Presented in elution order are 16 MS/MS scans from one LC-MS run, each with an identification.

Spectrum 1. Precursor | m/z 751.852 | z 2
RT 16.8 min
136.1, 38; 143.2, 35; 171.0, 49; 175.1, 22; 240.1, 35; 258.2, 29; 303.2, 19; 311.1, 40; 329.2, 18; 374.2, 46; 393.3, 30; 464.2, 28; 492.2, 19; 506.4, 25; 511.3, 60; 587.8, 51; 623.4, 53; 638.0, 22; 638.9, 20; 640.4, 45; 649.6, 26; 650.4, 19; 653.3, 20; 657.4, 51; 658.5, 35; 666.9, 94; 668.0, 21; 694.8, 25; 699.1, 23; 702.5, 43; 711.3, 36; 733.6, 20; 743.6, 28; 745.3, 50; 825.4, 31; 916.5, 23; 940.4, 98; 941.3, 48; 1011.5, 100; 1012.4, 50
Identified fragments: 175.1 (y1); 303.2 (y2); 374.2 (y3); 511.3 (y4); 640.4 (y5); 711.3 (y6); 825.4 (y7); 940.4 (y8); 1011.5 (y9); 506.4 (y9^2+); 587.8 (y10^2+); 623.4 (y11^2+); 666.9 (y12^2+); 702.5 (y13^2+); 171.0 (b2); 258.2 (b3); 329.2 (b4); 492.2 (b5); 240.1 (b3-H2O); 311.1 (b4-H2O); 143.2 (a2); 464.2 (a5); 743.6 (parent-NH3^2+); 136.1 (imm Y); 941.3 (y8 isotope); 1012.4 (y9 isotope)
Proposed sequence: VASAYADNAEHAQR - 0.99
Calculated mass: 1501.6910 Da

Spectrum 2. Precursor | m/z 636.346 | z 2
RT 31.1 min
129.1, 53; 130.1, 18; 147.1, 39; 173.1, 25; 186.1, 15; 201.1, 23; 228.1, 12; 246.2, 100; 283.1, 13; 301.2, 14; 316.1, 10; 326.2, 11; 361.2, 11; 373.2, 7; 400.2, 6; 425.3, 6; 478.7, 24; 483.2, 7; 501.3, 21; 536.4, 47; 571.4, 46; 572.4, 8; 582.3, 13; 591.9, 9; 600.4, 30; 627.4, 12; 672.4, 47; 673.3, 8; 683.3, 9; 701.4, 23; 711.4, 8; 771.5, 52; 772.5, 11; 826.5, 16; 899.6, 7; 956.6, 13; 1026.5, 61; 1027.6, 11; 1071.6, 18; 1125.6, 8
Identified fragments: 147.1 (y1); 246.2 (y2); 361.2 (y3); 571.4 (y5); 672.4 (y6); 771.5 (y7); 899.6 (y8); 956.6 (y9); 478.7 (y9^2+); 1071.6 (y10); 536.4 (y10^2+); 201.1 (b2); 316.1 (b3); 373.2 (b4); 501.3 (b5); 600.4 (b6); 701.4 (b7); 1026.5 (b10); 1125.6 (b11); 129.1 (y1-H2O); 228.1 (y2-H2O); 591.9 (y11-H2O^2+); 483.2 (b5-H2O); 582.3 (b6-H2O); 683.3 (b7-H2O); 173.1 (a2); 627.4 (parent-H2O^2+); 572.4 (y5 isotope); 673.3 (y6 isotope); 772.5 (y7 isotope); 1027.6 (b10 isotope)
Proposed sequence: AEDGKVTPLDVK - 0.99
Calculated mass: 1270.6769 Da

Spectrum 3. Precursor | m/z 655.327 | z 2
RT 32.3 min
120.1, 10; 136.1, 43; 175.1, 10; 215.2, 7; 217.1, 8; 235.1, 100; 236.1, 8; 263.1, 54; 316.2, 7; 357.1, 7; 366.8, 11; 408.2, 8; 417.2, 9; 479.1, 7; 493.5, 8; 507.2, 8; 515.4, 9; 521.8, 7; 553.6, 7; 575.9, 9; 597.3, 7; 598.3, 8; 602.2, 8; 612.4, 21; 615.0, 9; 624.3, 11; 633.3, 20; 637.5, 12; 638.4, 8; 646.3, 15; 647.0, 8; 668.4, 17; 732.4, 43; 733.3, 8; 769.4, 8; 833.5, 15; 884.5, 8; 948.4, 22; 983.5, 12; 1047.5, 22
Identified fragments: 507.2 (y4); 732.4 (y6); 366.8 (y6^2+); 833.5 (y7); 417.2 (y7^2+); 948.4 (y8); 1047.5 (y9); 263.1 (b2); 408.2 (y7-H2O^2+); 515.4 (y9-H2O^2+); 235.1 (a2); 646.3 (parent-H2O^2+); 733.3 (y6 isotope)
Proposed sequence: YVVDTPQNM(ox)VK - 0.99
Calculated mass: 1308.6384 Da

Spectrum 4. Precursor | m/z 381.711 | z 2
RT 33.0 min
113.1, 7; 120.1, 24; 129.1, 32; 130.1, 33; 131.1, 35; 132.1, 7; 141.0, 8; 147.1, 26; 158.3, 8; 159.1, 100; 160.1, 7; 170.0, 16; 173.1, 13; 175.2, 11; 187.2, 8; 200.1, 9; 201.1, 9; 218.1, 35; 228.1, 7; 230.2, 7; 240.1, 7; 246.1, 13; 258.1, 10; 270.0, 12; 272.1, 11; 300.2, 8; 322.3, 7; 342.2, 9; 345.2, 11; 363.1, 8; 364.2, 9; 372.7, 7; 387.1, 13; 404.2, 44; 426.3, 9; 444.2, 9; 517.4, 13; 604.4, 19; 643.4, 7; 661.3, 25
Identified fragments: 147.1 (y1); 404.2 (y3); 517.4 (y4); 604.4 (y5); 661.3 (y6); 246.1 (b3); 129.1 (y1-H2O); 130.1 (y1-NH3); 200.1 (y2-H2O); 201.1 (y2-NH3); 387.1 (y3-NH3); 643.4 (y6-H2O); 322.3 (y6-H2O^2+); 141.0 (b2-H2O); 228.1 (b3-H2O); 131.1 (a2); 218.1 (y2 or a3); 372.7 (parent-H2O^2+)
Proposed sequence: TGSLWAK - 0.99
Calculated mass: 761.4072 Da

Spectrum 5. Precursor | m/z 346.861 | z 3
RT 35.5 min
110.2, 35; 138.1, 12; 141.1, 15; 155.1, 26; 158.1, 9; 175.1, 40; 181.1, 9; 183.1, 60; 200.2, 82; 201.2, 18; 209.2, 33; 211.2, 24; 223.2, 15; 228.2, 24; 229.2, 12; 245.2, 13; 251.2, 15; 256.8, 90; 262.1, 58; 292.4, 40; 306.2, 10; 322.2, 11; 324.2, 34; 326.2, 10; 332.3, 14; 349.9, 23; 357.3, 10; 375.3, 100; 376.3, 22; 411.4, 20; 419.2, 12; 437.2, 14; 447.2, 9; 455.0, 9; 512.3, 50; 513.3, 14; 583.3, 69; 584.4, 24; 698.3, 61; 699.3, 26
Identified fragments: 175.1 (y1); 262.1 (y2); 375.3 (y3); 512.3 (y4); 256.8 (y4^2+); 583.3 (y5); 292.4 (y5^2+); 698.3 (y6); 349.9 (y6^2+); 228.2 (b2); 158.1 (y1-NH3); 245.2 (y2-NH3); 357.3 (y3-H2O); 200.2 (a2); 110.2 (imm H); 376.3 (y3 isotope); 513.3 (y4 isotope); 584.4 (y5 isotope); 699.3 (y6 isotope)
Proposed sequence: INLDAHISR - 0.99
Calculated mass: 1037.5618 Da

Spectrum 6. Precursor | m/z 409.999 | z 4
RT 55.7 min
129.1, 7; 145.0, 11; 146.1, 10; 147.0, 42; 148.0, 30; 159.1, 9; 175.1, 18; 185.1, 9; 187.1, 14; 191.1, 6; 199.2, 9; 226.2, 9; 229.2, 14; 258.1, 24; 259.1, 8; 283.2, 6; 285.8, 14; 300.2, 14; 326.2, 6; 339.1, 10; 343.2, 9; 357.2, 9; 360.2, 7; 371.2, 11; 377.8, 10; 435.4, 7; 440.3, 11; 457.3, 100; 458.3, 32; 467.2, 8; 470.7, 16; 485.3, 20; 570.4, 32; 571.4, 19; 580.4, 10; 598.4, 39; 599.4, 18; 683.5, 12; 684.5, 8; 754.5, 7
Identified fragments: 175.1 (y1); 360.2 (y3); 457.3 (y4); 229.2 (y4^2+); 570.4 (y5); 285.8 (y5^2+); 683.5 (y6); 754.5 (y7); 377.8 (y7^2+); 435.4 (y8^2+); 470.7 (y9^2+); 226.2 (b2); 485.3 (b5); 598.4 (b6); 300.2 (b6^2+); 343.2 (y3-NH3); 440.3 (y4-NH3); 467.2 (b5-H2O); 580.4 (b6-H2O); 458.3 (y4 isotope); 599.4 (b6 isotope)
Proposed sequence: KPTGTLVADALLPGKR - 0.99
Calculated mass: 1635.9672 Da

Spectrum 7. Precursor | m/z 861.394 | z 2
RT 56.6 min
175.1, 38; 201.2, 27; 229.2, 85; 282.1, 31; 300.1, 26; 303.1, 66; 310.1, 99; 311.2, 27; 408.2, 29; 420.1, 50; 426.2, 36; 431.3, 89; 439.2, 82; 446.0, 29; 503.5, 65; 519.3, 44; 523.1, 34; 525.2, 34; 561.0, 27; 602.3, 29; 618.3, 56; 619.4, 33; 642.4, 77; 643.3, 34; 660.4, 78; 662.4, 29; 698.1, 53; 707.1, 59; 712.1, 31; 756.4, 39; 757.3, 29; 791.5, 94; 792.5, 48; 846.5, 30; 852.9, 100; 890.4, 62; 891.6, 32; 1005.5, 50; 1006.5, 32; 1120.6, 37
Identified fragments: 303.1 (y2); 431.3 (y3); 660.4 (y5); 791.5 (y6); 890.4 (y7); 446.0 (y7^2+); 1005.5 (y8); 1120.6 (y9); 561.0 (y9^2+); 642.4 (y10^2+); 707.1 (y11^2+); 756.4 (y12^2+); 310.1 (b3); 439.2 (b4); 602.3 (b5); 282.1 (a3); 792.5 (y6 isotope); 891.6 (y7 isotope); 1006.5 (y8 isotope)
Proposed sequence: (pyro)-QVVEYDDVMNDQRK - 0.99
Calculated mass: 1720.7726 Da

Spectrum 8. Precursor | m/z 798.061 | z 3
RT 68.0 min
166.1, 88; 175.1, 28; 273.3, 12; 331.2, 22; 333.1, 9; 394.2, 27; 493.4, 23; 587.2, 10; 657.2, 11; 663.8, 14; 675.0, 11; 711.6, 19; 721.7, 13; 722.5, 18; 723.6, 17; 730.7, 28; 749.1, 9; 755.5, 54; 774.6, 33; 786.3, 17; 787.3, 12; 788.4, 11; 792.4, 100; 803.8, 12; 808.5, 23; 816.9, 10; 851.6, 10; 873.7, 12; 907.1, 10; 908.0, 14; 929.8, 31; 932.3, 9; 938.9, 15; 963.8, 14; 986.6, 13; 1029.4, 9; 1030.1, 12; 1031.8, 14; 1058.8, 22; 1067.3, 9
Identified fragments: 175.1 (y1); 331.2 (y2); 166.1 (y2^2+); 273.3 (y4^2+); 394.2 (y6^2+); 816.9 (y13^2+); 938.9 (y15^2+); 663.8 (y16^3+); 1067.3 (y18^2+); 755.5 (y19^3+); 774.6 (y20^3+); 932.3 (b10); 803.8 (b15^2+); 1031.8 (b19^2+); 792.4 (parent-H2O^3+)
Proposed sequence: AGMGSLNEGDRLQFEIEVDRR - 0.90
Calculated mass: 2391.1601 Da

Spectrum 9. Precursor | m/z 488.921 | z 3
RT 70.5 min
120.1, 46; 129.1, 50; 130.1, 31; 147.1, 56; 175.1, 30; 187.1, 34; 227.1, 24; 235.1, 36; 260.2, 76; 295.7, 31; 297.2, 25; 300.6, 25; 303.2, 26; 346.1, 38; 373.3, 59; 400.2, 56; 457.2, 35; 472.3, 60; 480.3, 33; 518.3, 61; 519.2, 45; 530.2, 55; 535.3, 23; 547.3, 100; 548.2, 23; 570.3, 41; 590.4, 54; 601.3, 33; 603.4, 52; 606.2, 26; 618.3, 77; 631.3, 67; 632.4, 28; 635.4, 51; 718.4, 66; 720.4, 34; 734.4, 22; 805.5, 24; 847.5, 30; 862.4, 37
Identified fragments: 147.1 (y1); 260.2 (y2); 373.3 (y3); 472.3 (y4); 603.4 (y5); 718.4 (y6); 847.5 (y7); 400.2 (b3); 547.3 (b4); 618.3 (b5); 862.4 (b7); 129.1 (y1-H2O); 300.6 (b5-H2O^2+); 120.1 (imm F); 548.2 (b4 isotope)
Proposed sequence: QRDFAEDMVLLK - 0.98
Calculated mass: 1463.7442 Da

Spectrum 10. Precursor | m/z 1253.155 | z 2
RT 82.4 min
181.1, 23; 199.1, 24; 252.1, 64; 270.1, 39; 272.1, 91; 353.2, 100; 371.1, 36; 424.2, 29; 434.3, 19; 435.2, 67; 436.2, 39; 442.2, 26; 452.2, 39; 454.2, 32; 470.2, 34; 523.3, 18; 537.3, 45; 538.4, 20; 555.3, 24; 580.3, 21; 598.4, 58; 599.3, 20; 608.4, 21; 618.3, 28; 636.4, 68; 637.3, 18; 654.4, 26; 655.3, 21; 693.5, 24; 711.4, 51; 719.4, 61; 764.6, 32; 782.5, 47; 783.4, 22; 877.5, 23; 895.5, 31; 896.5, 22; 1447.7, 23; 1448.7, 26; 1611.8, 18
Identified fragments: 272.1 (y2); 435.2 (y3); 719.4 (y6); 1447.7 (y14); 454.2 (b5); 555.3 (b6); 654.4 (b7); 782.5 (b8); 895.5 (b9); 537.3 (b6-H2O); 636.4 (b7-H2O); 877.5 (b9-H2O); 538.4 (b6-H2O isotope); 637.3 (b7-H2O isotope); 783.4 (b8 isotope); 896.5 (b9 isotope)
Proposed sequence: LAPTATVQIYPLTGGTSDGQVYPR - 0.90
Calculated mass: 2504.2911 Da

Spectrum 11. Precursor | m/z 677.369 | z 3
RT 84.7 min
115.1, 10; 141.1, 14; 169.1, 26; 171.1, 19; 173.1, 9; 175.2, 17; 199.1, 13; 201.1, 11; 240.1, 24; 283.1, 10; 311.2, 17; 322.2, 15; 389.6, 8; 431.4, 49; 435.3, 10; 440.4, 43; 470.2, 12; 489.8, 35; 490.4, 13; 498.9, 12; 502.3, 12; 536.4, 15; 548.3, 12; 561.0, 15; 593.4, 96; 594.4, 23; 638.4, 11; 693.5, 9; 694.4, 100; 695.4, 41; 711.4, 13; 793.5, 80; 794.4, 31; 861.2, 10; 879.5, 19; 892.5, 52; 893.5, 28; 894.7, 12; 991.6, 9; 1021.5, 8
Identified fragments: 175.2 (y1); 322.2 (y2); 435.3 (y3); 536.4 (y4); 593.4 (y5); 694.4 (y6); 793.5 (y7); 892.5 (y8); 991.6 (y9); 240.1 (b3); 311.2 (b4); 470.2 (b11^2+); 561.0 (b13-H2O^2+); 115.1 (a2); 283.1 (a4); 594.4 (y5 isotope); 695.4 (y6 isotope); 794.4 (y7 isotope); 893.5 (y8 isotope)
Proposed sequence: AAPAPATAEGTTVVVTGTLFR - 0.99
Calculated mass: 2029.0844 Da

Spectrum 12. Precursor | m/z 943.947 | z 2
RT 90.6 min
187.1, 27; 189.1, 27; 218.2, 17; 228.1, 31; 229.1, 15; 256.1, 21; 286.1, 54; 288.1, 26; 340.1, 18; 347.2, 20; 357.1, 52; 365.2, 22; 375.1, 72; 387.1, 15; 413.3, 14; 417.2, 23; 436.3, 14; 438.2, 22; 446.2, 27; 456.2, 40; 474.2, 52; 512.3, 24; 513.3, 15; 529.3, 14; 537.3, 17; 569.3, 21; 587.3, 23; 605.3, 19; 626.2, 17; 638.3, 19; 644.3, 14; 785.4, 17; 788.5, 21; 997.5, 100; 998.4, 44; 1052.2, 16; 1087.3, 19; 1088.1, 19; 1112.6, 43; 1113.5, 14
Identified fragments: 218.2 (y2); 365.2 (y3); 436.3 (y4); 537.3 (y5); 638.3 (y6); 785.4 (y7); 997.5 (y9); 1112.6 (y10); 189.1 (b2); 375.1 (b4); 474.2 (b5); 605.3 (b6); 228.1 (b3-H2O); 357.1 (b4-H2O); 456.2 (b5-H2O); 587.3 (b6-H2O); 644.3 (b7-H2O); 446.2 (a5); 347.2 (a4 or y3-H2O); 998.4 (y9 isotope); 1113.5 (y10 isotope)
Proposed sequence: STGEVMGIDPDFTTAFAK - 0.99
Calculated mass: 1885.8768 Da

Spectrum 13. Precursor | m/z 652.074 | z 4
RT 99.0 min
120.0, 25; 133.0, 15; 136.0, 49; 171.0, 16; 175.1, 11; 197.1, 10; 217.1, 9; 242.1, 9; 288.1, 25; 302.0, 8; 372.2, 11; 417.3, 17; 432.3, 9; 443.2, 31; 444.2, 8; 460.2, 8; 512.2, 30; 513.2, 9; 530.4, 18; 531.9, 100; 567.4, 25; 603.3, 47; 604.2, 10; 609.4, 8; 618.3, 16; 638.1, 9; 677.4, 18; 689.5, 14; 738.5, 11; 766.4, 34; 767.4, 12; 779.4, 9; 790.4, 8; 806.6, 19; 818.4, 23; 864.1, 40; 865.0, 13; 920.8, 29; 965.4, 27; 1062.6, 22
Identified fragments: 175.1 (y1); 288.1 (y2); 417.3 (y3); 530.4 (y4); 677.4 (y5); 864.1 (y14^2+); 920.8 (y15^2+); 372.2 (b4); 443.2 (b5); 603.3 (b6); 302.0 (b6^2+); 766.4 (b7); 779.4 (b14^2+); 965.4 (b17^2+); 197.1 (b2-NH3); 806.6 (y13^2+ or y6); 120.0 (imm F); 136.0 (imm Y); 444.2 (b5 isotope); 604.2 (b6 isotope); 767.4 (b7 isotope)
Proposed sequence: RGSAAC(cam)YLDISHPEIEEFLEIR - 0.99
Calculated mass: 2604.2642 Da

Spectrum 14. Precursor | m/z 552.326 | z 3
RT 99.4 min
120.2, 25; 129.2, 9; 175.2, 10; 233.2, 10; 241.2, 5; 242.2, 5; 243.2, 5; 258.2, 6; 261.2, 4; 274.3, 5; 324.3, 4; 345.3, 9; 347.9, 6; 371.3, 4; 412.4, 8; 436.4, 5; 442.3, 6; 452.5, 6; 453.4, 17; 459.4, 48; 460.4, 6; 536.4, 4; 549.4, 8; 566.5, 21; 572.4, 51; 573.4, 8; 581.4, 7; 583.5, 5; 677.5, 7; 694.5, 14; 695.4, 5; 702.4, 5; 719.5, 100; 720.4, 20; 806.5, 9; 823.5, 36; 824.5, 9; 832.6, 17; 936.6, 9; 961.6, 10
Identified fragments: 175.2 (y1); 274.3 (y2); 345.3 (y3); 459.4 (y4); 572.4 (y5); 719.5 (y6); 832.6 (y7); 961.6 (y8); 243.2 (b2); 453.4 (b4); 566.5 (b5); 694.5 (b6); 347.9 (b6^2+); 823.5 (b7); 412.4 (b7^2+); 936.6 (b8); 442.3 (y4-NH3); 702.4 (y6-NH3); 536.4 (y9-H2O^2+); 436.4 (b4-NH3); 549.4 (b5-NH3); 677.5 (b6-NH3); 806.5 (b7-NH3); 120.2 (imm F); 460.4 (y4 isotope); 573.4 (y5 isotope); 695.4 (b6 isotope); 720.4 (y6 isotope); 824.5 (b7 isotope)
Proposed sequence: KNPLLQEIFLNAVR - 0.99
Calculated mass: 1653.9566 Da

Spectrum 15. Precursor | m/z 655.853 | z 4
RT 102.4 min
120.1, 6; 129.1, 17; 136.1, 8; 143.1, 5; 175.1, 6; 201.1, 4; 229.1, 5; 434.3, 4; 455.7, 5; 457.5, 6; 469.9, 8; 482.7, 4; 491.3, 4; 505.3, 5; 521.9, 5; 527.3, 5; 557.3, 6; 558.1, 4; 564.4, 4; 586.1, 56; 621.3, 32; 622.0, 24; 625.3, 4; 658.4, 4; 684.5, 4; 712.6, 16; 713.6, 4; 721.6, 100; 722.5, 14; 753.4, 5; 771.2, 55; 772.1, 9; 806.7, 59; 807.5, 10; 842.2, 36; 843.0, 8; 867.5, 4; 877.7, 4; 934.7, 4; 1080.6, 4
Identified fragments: 175.1 (y1); 457.5 (y8^2+); 521.9 (y9^2+); 557.3 (y10^2+); 586.1 (y11^2+); 621.3 (y12^2+); 721.6 (y14^2+); 771.2 (y15^2+); 806.7 (y16^2+); 842.2 (y17^2+); 877.7 (y18^2+); 934.7 (y19^2+); 625.3 (b5); 753.4 (b6); 867.5 (b7); 434.3 (b7^2+); 469.9 (b8^2+); 505.3 (b9^2+); 1080.6 (b10); 684.5 (y6-NH3); 712.6 (y14-H2O^2+); 120.1 (imm F); 136.1 (imm Y)
Proposed sequence: YKDFAQNAAAVEAAGAEIVTVAVRR - 0.98
Calculated mass: 2619.3769 Da

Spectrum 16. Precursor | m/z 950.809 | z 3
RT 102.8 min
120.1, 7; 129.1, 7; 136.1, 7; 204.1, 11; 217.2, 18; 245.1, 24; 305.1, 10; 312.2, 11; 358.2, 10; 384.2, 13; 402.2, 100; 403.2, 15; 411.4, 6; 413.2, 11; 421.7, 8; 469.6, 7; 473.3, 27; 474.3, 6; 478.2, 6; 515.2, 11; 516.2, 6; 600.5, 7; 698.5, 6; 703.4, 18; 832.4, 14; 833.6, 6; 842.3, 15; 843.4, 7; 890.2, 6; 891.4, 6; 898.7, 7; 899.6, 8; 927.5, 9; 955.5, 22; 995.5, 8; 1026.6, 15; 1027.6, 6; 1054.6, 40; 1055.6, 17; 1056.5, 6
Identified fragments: 204.1 (y2); 305.1 (y3); 402.2 (y4); 515.2 (y5); 703.4 (y7); 832.4 (y8); 995.5 (y9); 842.3 (b7); 421.7 (b7^2+); 955.5 (b8); 478.2 (b8^2+); 1054.6 (b9); 129.1 (y1-H2O); 384.2 (y4-H2O); 927.5 (a8); 1026.6 (a9); 120.1 (imm F); 403.2 (y4 isotope); 833.6 (y8 isotope); 843.4 (b7 isotope); 1055.6 (b9 isotope)
Proposed sequence: YRFGNFGIVPFIDAGNSYESTLPTGK - 0.90
Calculated mass: 2849.4024 Da

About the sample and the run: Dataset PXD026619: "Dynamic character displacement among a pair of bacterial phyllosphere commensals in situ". The study covers Rhizobium sp. Leaf68 and Sphingomonas sp. Leaf257. Cell pellets lysed in urea with sonication, reduced, alkylated, trypsin digested, C18 desalted; analysed by nanoUPLC on Orbitrap Fusion Tribrid, 3% ACN/0.1% FA resolubilization. The peptides result from digestion with trypsin. Instrument = Orbitrap Fusion; fragmentation = HCD. Low-resolution MS/MS; allow 0.5 m/z on fragment masses.